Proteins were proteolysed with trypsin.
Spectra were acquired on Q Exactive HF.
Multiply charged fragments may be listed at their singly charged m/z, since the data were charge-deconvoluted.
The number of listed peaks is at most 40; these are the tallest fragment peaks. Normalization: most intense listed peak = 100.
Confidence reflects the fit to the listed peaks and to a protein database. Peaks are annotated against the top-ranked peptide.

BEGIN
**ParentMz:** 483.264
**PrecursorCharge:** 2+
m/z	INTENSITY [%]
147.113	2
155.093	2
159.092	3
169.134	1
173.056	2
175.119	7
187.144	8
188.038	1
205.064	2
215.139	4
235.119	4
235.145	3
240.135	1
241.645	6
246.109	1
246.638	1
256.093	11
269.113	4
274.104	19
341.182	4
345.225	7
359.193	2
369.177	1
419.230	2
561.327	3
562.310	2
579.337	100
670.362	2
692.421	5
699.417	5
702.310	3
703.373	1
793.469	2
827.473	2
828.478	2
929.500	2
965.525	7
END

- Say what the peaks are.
  175.119 y1; 345.225 y3; 241.645 y4^2; 579.337 y5; 692.421 y6; 793.469 y7; 173.056 b2; 274.104 b3; 562.310 y5-NH3; 256.093 b3-H2O; 369.177 b4-H2O; 246.109 a3; 187.144 TL-CO internal; 215.139 TL internal; 235.119 PH internal

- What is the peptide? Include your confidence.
  GDTLPHGLR (high, 99%)